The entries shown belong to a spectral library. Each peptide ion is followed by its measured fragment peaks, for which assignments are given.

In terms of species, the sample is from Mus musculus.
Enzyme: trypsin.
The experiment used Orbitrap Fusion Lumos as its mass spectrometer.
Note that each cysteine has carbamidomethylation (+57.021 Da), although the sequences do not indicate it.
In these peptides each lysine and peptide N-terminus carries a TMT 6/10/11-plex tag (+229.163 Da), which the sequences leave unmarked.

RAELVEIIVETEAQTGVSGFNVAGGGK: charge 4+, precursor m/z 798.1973
120.081(30) imm. F / 136.076(11) / 183.150(6) / 186.124(8) / 195.077(8) /
200.104(5) int AQ / 212.103(7) / 213.087(10) int ET-18 / 229.119(5) int VE / 230.171(42) tag ion /
231.098(10) int ET / 248.181(5) / 262.119(9) int FN / 292.130(6) int SGF / 312.156(7) /
376.277(15) y1 / 393.234(6) / 433.298(18) y2 / 450.280(6) / 464.278(55) b6(2+) /
490.320(28) y3 / 492.303(7) / 505.242(7) / 506.822(8) / 520.820(63) b7(2+) /
547.341(100) y4 / 577.361(70) b8(2+) / 586.352(6) b3 / 618.379(99) y5 / 626.896(31) b9(2+) /
678.383(12) / 690.436(10) / 691.418(37) b10(2+) / 691.919(42) b10(2+) 13C / 717.448(12) y6 /
719.931(5) / 732.937(23) b11-18(2+) / 741.942(17) b11(2+) / 770.510(5) / 791.467(14) /
806.463(21) b12(2+) / 806.965(25) b12(2+) 13C / 812.416(6) / 831.490(12) y7 / 841.982(19) b13(2+) /
850.997(6) / 890.534(9) / 899.554(8) a6 / 906.010(6) b14(2+) / 906.513(13) b14(2+) 13C /
910.522(6) b6-17 / 927.548(39) b6 / 948.031(6) / 985.045(6) b16(2+) / 1012.638(6) a7 /
1035.080(5) / 1040.632(28) b7 / 1125.719(9) a8 / 1153.716(22) b8 / 1224.790(7) a9 /
1252.785(11) b9 / 1381.826(11) b10 / 1611.922(5) b12 / 1612.919(6) b12 13C
Confidence in the match: high

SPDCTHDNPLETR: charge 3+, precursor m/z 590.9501
120.081(11) / 133.043(5) imm. C(cam) / 136.076(86) / 155.082(5) / 156.066(5) /
158.093(12) y1-17 / 162.092(5) / 171.077(5) / 175.119(52) y1 / 193.634(6) /
213.087(8) / 230.171(22) tag ion / 239.103(31) / 245.077(6) / 248.181(100) /
251.103(6) / 256.130(18) / 259.140(6) y2-17 / 267.098(8) / 271.169(6) /
273.124(5) / 276.167(23) y2 / 279.098(10) / 284.125(6) / 291.135(6) /
295.152(8) / 312.179(8) / 317.203(13) b1 / 376.277(7) / 411.247(7) /
432.266(6) / 450.216(6) / 469.294(6) / 497.804(12) / 521.727(11) b7(2+) /
529.283(31) b3 / 541.321(25) / 569.326(6) / 579.250(8) / 596.836(9) /
598.306(7) / 605.842(20) / 615.347(22) y5 / 663.356(19) / 671.399(5) /
689.315(10) b4 / 690.407(7) / 700.458(6) / 701.459(8) / 729.391(18) y6 /
744.888(11) / 747.428(8) / 751.385(7) / 752.388(11) / 762.367(7) a5 /
772.351(5) b5-18 / 790.362(12) b5 / 822.423(7) / 823.425(14) / 834.459(11) /
844.418(17) y7 / 963.502(7) / 1078.529(12) / 1241.594(7)
Confidence in the match: high

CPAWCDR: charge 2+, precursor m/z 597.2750
133.043(11) imm. C(cam) / 136.076(3) / 158.093(9) y1-17 / 159.092(29) imm. W / 169.098(8) int PA /
173.150(9) / 175.119(70) y1 / 175.157(4) / 176.160(10) / 186.153(6) /
188.160(11) / 229.167(4) / 230.171(100) tag ion / 248.181(11) / 273.120(6) y2-17 /
273.213(4) / 276.066(6) int CD / 290.147(6) y2 / 315.260(3) / 329.129(5) /
331.219(6) / 347.118(5) int WC / 355.178(8) int PAW / 362.207(45) a1 / 376.277(16) /
390.202(54) b1 / 417.239(4) / 433.151(10) y3-17 / 433.298(5) / 463.309(6) /
487.255(5) b2 / 490.320(4) / 515.208(4) int PAWC / 517.283(9) / 530.297(12) a3 /
551.770(4) / 558.292(39) b3 / 565.354(19) / 575.341(5) / 579.336(6) /
588.356(4) / 602.204(6) / 618.330(4) / 619.231(7) y4-17 / 630.235(8) int PAWCD /
636.258(6) y4 / 647.262(3) / 677.441(4) / 707.295(5) y5 / 716.377(10) a4 /
744.315(5) / 744.372(11) b4 / 787.321(11) y6-17 / 804.348(46) y6 / 964.378(10) /
972.572(6) / 975.582(4) / 1019.427(3) b6 / 1034.562(5) / 1035.415(19) /
1035.566(8) / 1036.415(32) / 1036.577(11) / 1039.423(21)
Confidence in the match: high